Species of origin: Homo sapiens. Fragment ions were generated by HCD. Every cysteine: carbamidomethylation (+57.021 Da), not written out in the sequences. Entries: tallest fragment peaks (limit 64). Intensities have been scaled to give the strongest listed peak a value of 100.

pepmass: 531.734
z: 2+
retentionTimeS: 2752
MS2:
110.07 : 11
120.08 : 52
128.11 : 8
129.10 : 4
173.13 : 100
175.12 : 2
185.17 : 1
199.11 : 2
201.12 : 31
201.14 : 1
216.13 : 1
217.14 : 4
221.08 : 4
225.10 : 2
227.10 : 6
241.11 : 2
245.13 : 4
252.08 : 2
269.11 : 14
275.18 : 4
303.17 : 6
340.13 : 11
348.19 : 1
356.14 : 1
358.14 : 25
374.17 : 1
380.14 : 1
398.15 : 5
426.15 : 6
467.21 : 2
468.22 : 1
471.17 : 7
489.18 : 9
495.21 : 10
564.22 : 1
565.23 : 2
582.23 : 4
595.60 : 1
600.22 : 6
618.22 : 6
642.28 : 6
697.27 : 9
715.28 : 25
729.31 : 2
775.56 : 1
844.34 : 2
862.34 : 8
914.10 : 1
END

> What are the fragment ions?
y2 +SD = 221.08, y3 +H = 358.14, y4 +M = 489.18, y5 +E = 618.22, y6 +P = 715.28, y7 +F = 862.34, b2 +SI = 201.12, b3 +F = 348.19, y3-H2O = 340.13, y4-H2O = 471.17, y5-H2O = 600.22, y6-H2O = 697.27, y7-H2O = 844.34, a2 = 173.13, PE-CO internal = 199.11, FP-CO internal = 217.14, HS internal = 225.10, PE internal = 227.10, MH-CO internal = 241.11, FP internal = 245.13, MH internal = 269.11, MHS internal = 356.14, FPE internal = 374.17, EMH-H2O internal = 380.14, EMH internal = 398.15, PEMH internal = 495.21, imm H = 110.07, imm F = 120.08

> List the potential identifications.
SIFPEMHSD
Chance of being right: 0.99
Alternative assignments: none

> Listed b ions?
b2 and b3.

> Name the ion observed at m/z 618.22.
m/z 618.22 is due to y5, that is, the last 5 residues (EMHSD), charge 1+.